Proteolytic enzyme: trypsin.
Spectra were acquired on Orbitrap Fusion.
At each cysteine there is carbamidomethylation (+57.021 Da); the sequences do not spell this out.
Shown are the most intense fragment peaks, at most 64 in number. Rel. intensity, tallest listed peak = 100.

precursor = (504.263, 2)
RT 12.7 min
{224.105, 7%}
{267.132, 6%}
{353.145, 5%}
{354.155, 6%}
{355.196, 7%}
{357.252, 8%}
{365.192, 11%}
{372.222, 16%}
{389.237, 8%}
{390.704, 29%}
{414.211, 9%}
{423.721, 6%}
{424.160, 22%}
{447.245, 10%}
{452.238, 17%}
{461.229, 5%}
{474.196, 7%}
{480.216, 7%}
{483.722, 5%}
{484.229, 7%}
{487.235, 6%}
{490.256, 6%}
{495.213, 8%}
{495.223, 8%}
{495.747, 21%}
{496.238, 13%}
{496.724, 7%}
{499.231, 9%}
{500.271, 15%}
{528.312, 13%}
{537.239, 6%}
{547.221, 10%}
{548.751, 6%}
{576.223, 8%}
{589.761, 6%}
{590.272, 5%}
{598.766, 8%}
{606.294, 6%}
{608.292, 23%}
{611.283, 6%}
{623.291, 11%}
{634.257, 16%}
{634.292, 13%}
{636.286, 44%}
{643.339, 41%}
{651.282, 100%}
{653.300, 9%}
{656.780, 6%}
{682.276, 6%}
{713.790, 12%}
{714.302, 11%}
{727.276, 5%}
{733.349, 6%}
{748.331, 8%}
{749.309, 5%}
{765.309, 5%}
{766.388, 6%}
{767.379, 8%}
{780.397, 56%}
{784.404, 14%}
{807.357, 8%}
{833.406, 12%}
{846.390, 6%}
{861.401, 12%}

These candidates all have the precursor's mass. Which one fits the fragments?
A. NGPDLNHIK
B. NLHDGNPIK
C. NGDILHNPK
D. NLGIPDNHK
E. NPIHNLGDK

Answer: B
Matched b and y fragment ions: 3 for A, 11 for B, 1 for C, 3 for D and 1 for E.

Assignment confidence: good, 90%
Annotation:
| m/z | ion |
|---|---|
| 357.25 | y3 |
| 365.19 | b3 |
| 390.70 | y7++ |
| 447.25 | y8++ |
| 480.22 | b4 |
| 495.75 | precursor-NH3++ |
| 528.31 | y5 |
| 537.24 | b5 |
| 623.29 | a6 |
| 634.26 | b6-NH3 |
| 643.34 | y6 |
| 651.28 | b6 |
| 748.33 | b7 |
| 780.40 | y7 |